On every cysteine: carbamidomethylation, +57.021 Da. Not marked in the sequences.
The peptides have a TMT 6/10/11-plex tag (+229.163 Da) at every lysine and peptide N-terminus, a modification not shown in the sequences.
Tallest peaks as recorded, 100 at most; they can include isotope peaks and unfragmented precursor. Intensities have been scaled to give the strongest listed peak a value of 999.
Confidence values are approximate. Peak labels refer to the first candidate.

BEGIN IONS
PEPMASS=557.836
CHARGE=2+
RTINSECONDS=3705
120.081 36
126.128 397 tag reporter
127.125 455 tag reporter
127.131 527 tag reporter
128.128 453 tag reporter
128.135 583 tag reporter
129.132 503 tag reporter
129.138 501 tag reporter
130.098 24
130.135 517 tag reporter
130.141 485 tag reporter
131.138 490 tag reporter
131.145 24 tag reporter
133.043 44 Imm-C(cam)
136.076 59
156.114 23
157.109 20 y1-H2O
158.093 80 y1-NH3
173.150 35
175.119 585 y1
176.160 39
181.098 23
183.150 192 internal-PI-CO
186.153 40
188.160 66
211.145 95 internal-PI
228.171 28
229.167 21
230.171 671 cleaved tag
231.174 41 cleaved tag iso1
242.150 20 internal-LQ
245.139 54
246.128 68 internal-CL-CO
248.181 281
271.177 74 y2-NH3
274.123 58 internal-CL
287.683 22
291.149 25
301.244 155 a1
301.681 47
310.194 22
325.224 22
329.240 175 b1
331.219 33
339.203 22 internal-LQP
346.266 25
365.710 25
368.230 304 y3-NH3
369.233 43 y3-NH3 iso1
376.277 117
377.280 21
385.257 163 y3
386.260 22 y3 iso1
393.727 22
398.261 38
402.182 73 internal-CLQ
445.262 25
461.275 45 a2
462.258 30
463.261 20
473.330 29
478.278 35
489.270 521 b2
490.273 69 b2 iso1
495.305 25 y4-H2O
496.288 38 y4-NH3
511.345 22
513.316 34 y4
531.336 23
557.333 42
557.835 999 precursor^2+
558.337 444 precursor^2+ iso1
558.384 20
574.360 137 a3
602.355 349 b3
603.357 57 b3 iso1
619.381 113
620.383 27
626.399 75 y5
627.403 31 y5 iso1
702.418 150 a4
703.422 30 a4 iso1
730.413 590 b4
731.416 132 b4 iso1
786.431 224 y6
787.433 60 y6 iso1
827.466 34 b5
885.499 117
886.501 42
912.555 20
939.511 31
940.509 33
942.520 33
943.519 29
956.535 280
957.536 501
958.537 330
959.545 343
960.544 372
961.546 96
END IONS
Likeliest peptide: VCLQPIR (confidence 0.99)
Mods: only the fixed ones | Calculated mass: 1113.6531 Da | Backbone bonds with an ion: 6 of 6 | Observed mass: 1113.657 Da

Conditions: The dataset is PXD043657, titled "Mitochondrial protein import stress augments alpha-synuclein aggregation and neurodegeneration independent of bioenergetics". The specimen is from Mus musculus. Sample conditions: material: spinal cord, Triton X-100 insoluble fraction; extract: 0.5% Triton X-100 insoluble fraction. Cleavage enzyme: trypsin. The instrument in this experiment was Orbitrap Fusion Lumos.